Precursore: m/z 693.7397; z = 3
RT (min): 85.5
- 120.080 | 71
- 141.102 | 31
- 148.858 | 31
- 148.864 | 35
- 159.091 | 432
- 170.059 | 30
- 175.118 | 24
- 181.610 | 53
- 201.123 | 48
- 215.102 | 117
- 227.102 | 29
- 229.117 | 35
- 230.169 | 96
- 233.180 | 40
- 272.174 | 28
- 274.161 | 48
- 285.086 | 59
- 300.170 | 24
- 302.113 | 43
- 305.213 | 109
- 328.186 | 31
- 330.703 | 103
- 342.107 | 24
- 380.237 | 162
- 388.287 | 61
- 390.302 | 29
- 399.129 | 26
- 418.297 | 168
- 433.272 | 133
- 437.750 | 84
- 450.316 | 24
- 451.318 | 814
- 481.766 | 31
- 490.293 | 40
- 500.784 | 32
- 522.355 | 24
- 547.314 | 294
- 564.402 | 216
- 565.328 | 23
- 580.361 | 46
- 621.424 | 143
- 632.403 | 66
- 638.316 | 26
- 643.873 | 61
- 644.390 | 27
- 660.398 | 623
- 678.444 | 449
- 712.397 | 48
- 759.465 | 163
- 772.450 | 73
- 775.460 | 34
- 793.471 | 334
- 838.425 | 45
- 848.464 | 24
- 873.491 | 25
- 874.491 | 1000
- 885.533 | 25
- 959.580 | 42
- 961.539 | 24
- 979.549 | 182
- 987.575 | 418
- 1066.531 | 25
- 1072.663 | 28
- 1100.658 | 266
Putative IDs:
1. (+304.21)-QGGLVDLLWDGGLK(+304.21) - near certain
Error: -2.3 ppm; Intensity explained: 78%; Cleavages seen: 13 of 13; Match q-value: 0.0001; From protein: Glycerol-3-phosphate acyltransferase 4 (GPAT4, Q86UL3); Neutral mass: 2078.197 Da
Annotated peaks:
mz,ion
159.091,imm W
201.123,DL-CO internal
215.102,VD internal
229.117,DL internal
272.174,LW-CO internal
300.170,LW internal
302.113,WD internal
305.213,cleaved tag
328.186,LVD internal
433.272,b1
451.318,y1
481.766,y6-NH3^2
490.293,b2
547.314,b3
564.402,y2
621.424,y3
632.403,a4
660.398,b4
678.444,y4
759.465,b5
775.460,y5-H2O
793.471,y5
874.491,b6
959.580,a7
961.539,y6-H2O
979.549,y6
987.575,b7
1072.663,a8
1100.658,b8

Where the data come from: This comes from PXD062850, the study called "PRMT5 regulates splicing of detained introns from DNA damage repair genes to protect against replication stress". The sample was sourced from Homo sapiens. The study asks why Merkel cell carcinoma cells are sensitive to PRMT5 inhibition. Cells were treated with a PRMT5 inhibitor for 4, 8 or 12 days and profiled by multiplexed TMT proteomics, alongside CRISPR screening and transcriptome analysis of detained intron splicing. The protease used was trypsin. Instrument: Orbitrap Eclipse, HCD.